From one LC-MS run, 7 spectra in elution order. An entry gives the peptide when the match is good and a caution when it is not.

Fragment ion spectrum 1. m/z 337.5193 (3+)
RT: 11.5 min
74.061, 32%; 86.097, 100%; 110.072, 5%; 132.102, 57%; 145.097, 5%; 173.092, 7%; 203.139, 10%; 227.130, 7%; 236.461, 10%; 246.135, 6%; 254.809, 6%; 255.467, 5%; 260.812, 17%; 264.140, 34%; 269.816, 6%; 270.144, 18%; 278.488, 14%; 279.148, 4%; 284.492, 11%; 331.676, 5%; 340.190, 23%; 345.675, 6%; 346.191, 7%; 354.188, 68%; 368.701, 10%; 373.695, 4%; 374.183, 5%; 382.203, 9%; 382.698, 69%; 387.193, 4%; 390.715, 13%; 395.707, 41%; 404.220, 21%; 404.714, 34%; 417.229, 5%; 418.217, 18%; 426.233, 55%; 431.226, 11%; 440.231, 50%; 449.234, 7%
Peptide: AERRGHTAL
Match confidence: 0.60
Other candidates: other - 0.40
Precursor neutral mass: 1009.536 Da
Assigned peaks:
74.061, 32% "immonium T"; 86.097, 100% "immonium L/I"; 110.072, 5% "immonium H"; 132.102, 57% "y1"; 145.097, 5% "?"; 173.092, 7% "a2"; 203.139, 10% "y2"; 227.130, 7% "?"; 236.461, 10% "?"; 246.135, 6% "?"; 254.809, 6% "?"; 255.467, 5% "?"; 260.812, 17% "?"; 264.140, 34% "?"; 269.816, 6% "?"; 270.144, 18% "?"; 278.488, 14% "?"; 279.148, 4% "?"; 284.492, 11% "?"; 331.676, 5% "?"; 340.190, 23% "?"; 345.675, 6% "b6-NH3^2"; 346.191, 7% "?"; 354.188, 68% "b6^2"; 368.701, 10% "?"; 373.695, 4% "?"; 374.183, 5% "?"; 382.203, 9% "?"; 382.698, 69% "?"; 387.193, 4% "?"; 390.715, 13% "?"; 395.707, 41% "b7-H2O^2"; 404.220, 21% "?"; 404.714, 34% "b7^2"; 417.229, 5% "?"; 418.217, 18% "?"; 426.233, 55% "?"; 431.226, 11% "b8-H2O^2"; 440.231, 50% "b8^2"; 449.234, 7% "?"

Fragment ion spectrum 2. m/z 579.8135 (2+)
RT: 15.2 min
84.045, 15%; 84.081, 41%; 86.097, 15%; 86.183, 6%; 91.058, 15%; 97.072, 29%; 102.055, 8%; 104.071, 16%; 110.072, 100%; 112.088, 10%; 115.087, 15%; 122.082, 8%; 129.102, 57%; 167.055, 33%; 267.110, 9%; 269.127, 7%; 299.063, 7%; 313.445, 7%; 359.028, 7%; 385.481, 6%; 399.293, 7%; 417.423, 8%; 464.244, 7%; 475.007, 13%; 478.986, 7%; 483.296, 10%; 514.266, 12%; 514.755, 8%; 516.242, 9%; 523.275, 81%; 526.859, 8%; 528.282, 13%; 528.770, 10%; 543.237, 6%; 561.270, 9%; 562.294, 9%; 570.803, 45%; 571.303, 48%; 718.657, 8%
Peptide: unidentified
Precursor neutral mass: 1157.612 Da

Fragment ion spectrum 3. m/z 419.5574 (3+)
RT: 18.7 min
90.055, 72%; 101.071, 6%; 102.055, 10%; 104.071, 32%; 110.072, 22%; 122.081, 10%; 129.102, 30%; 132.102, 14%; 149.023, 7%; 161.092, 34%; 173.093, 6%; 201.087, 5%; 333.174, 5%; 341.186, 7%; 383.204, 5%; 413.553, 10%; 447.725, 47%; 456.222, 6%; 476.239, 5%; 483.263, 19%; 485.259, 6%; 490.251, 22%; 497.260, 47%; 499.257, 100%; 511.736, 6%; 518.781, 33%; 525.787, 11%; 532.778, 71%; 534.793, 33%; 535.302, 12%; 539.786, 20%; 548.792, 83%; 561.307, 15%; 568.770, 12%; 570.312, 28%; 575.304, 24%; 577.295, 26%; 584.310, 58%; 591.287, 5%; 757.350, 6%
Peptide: no peptide assigned
Precursor neutral mass: 1255.650 Da

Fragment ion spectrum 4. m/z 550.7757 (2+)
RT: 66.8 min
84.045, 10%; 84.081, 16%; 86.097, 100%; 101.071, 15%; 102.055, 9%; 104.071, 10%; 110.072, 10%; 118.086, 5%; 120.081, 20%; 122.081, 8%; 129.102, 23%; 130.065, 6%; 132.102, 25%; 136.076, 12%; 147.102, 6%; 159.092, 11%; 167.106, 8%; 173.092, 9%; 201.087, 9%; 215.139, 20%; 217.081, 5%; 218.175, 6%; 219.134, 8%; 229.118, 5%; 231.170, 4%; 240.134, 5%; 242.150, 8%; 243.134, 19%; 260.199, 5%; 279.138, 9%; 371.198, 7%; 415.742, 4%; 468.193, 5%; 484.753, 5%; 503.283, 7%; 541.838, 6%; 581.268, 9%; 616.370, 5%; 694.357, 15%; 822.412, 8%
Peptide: no peptide assigned
Precursor neutral mass: 1099.537 Da

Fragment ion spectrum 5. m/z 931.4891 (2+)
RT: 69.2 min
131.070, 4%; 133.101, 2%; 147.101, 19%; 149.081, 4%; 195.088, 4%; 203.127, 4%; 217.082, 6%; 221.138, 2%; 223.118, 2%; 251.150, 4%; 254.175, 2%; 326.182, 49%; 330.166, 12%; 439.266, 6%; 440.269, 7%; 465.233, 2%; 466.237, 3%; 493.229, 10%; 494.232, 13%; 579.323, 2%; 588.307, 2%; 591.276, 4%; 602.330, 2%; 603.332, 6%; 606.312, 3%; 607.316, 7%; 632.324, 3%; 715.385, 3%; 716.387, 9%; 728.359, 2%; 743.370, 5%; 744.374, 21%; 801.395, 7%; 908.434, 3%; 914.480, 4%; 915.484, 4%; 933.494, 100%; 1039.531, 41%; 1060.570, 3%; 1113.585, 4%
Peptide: no peptide assigned
Precursor neutral mass: 1860.964 Da
Part of the spectrum fits: SEIYIHGL [z=1] - 217.082 b2; 326.182 y3; 330.166 b3; 439.266 y4; 493.229 b4; 602.330 y5; 606.312 b5; 743.370 b6

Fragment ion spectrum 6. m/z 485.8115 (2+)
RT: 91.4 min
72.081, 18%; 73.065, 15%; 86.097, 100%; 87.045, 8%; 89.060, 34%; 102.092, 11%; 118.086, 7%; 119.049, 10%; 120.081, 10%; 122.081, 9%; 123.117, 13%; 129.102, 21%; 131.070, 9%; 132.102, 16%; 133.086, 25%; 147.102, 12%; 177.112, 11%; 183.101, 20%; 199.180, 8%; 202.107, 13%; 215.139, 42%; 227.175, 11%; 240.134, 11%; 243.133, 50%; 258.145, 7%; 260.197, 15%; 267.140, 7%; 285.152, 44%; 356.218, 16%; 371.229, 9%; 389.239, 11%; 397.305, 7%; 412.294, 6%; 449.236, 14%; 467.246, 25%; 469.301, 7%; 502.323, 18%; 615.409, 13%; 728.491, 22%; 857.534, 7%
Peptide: LELIIEKL
Match confidence: 0.50
Other candidates: IEILLEKL - 0.50
Precursor neutral mass: 969.608 Da
Assigned peaks, assuming the first:
72.081, 18% "?"; 73.065, 15% "?"; 86.097, 100% "immonium L/I"; 87.045, 8% "?"; 89.060, 34% "?"; 102.092, 11% "?"; 118.086, 7% "?"; 119.049, 10% "?"; 120.081, 10% "?"; 122.081, 9% "?"; 123.117, 13% "?"; 129.102, 21% "?"; 131.070, 9% "?"; 132.102, 16% "y1"; 133.086, 25% "?"; 147.102, 12% "?"; 177.112, 11% "?"; 183.101, 20% "?"; 199.180, 8% "int LI-CO"; 202.107, 13% "?"; 215.139, 42% "a2"; 227.175, 11% "int LI"; 240.134, 11% "int EK-H2O"; 243.133, 50% "b2"; 258.145, 7% "int EK"; 260.197, 15% "y2"; 267.140, 7% "?"; 285.152, 44% "?"; 356.218, 16% "b3"; 371.229, 9% "y3-H2O"; 389.239, 11% "y3"; 397.305, 7% "?"; 412.294, 6% "?"; 449.236, 14% "?"; 467.246, 25% "?"; 469.301, 7% "b4"; 502.323, 18% "y4"; 615.409, 13% "y5"; 728.491, 22% "y6"; 857.534, 7% "y7"

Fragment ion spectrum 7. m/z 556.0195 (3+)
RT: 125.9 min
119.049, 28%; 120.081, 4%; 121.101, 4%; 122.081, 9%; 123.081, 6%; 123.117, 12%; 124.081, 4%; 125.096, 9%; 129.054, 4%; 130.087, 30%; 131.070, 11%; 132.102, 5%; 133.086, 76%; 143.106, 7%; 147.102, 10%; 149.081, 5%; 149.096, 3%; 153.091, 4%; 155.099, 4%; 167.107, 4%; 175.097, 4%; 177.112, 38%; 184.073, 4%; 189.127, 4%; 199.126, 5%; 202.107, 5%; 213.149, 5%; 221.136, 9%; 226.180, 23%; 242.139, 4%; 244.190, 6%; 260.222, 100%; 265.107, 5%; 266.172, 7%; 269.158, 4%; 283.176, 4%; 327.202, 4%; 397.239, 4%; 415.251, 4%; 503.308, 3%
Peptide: unidentified
Precursor neutral mass: 1665.037 Da

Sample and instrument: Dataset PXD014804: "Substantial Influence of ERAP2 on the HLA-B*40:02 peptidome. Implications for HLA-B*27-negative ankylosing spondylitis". Sample species: Homo sapiens. Conditions of this sample: strain: HMy2.C1R transfected with HLA-B*40:02; material: B lymphoblastoid cells; extract: HLA class I-bound peptides (W6/32 immunoaffinity, acid elution). Which protease was used? None; the peptides were measured undigested. Acquisition: HCD on Q Exactive.